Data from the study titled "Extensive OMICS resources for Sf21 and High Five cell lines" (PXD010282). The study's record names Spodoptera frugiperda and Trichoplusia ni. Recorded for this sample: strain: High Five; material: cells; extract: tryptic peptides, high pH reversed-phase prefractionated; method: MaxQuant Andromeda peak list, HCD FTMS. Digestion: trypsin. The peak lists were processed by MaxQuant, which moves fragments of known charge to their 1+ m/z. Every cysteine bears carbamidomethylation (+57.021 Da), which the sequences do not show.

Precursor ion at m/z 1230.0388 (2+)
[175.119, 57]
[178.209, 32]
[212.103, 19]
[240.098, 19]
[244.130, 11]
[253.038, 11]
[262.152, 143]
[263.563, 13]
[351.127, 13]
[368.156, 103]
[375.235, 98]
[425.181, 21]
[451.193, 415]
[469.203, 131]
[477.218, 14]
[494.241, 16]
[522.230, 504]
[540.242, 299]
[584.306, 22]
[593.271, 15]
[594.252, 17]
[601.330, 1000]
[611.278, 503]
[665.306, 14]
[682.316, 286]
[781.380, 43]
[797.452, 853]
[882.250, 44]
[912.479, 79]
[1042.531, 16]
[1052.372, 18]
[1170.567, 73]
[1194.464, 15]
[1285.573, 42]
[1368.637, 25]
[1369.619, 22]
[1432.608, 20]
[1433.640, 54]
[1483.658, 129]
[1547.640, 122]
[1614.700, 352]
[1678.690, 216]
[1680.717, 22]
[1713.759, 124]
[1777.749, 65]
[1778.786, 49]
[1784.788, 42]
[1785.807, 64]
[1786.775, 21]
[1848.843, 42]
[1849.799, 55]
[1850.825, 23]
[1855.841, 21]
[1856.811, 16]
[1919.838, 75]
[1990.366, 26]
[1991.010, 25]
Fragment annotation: y(5) = 601.330, y(7) = 797.452, b(5)-H2O = 522.230, b(6) = 611.278, b(4)-H2O = 451.193, y(14)-CH4SO = 1614.700, b(5) = 540.242, b(7) = 682.316, y(14) = 1678.690, y(2) = 262.152, b(4) = 469.203, y(13)-CH4SO = 1483.658, y(15)-CH4SO = 1713.759, y(13) = 1547.640, b(3) = 368.156, y(3) = 375.235, y(8) = 912.479, y(17) = 1919.838, y(10) = 1170.567, y(15) = 1777.749, y(1) = 175.119, b(8) = 781.380, y(5)-NH3 = 584.306, y(17)-CH4SO = 1855.841, b(2) = 240.098, a(2) = 212.103, b(6)-NH3 = 594.252, b(6)-H2O = 593.271, b(3)-NH3 = 351.127, internal TAA = 244.130
Possible sequences:
#1 [Gln->pyro-Glu]-QQQTAAAVMDM[Oxidation]DEEDPVPEISR: 99%
Modifications: cyclisation to pyroglutamate on the N-terminus and oxidation on M11
Precursor mass error: +0.1 ppm
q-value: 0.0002
Residues whose order the peaks leave open: Q1-Q2, D10-D12, P16-V17, P18-E19